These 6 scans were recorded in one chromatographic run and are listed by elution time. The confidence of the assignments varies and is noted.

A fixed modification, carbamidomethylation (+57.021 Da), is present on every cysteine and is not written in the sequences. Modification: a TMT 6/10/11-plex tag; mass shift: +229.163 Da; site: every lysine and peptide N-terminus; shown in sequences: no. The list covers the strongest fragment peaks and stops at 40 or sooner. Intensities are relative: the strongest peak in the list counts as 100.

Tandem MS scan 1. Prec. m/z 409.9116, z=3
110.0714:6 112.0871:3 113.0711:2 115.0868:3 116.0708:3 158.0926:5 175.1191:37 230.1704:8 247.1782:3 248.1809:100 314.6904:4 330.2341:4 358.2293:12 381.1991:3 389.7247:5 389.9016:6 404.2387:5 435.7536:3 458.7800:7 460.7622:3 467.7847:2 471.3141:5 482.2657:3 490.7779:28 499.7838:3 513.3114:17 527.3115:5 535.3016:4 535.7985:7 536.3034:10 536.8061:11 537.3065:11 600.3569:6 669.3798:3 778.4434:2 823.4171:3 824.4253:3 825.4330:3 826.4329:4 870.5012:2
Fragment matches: -
Top candidate: no peptide assigned

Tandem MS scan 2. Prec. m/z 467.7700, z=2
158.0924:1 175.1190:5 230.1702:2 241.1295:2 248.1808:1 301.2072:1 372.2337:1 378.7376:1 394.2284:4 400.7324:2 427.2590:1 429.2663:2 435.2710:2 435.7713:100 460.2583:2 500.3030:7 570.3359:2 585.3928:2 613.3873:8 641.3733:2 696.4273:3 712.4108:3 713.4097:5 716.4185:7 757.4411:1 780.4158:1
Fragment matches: -
Top candidate: unassigned

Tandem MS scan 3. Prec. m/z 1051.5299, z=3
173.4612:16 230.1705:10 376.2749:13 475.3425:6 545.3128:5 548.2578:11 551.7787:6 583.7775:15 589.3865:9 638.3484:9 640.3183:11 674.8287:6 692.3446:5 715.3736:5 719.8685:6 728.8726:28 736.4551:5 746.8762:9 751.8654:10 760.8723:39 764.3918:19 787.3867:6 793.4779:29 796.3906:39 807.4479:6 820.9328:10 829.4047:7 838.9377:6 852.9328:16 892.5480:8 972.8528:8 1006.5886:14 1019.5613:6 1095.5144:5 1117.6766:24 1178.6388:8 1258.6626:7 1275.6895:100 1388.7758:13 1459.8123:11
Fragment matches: -
Top candidate: unknown

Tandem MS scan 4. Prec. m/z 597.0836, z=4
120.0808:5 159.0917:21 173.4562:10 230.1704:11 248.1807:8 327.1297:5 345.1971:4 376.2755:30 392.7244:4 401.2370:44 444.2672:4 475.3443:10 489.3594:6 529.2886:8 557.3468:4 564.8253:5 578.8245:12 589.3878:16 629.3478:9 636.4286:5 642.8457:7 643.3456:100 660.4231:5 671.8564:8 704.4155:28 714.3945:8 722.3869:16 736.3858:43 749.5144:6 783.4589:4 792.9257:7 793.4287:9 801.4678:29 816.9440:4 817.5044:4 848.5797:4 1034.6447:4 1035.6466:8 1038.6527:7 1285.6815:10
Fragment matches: -
Top candidate: no confident match

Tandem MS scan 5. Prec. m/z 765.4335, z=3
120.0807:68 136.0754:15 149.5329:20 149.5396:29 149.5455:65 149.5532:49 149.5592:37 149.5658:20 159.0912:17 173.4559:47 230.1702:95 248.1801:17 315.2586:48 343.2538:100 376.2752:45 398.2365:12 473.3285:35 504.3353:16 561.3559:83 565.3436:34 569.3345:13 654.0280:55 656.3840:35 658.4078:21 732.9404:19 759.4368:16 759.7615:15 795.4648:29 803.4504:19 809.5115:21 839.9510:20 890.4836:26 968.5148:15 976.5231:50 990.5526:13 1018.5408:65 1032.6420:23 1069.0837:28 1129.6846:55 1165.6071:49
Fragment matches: -
Top candidate: none found

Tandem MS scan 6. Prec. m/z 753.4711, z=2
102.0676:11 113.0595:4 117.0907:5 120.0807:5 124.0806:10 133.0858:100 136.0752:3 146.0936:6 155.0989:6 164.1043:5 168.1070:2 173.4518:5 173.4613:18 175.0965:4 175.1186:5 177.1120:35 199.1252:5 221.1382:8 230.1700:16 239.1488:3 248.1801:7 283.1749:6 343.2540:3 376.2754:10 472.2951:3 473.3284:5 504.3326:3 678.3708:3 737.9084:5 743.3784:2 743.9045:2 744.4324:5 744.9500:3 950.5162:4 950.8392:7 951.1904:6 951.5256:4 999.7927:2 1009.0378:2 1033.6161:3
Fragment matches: -
Top candidate: unidentified

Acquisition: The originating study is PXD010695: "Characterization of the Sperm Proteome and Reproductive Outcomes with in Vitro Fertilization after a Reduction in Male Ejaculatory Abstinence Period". This one is from Homo sapiens. Conditions of this sample: material: sperm from semen; clinical group: normal. Proteins were subjected to digestion with trypsin. Instrument: Orbitrap Fusion; fragmentation: HCD.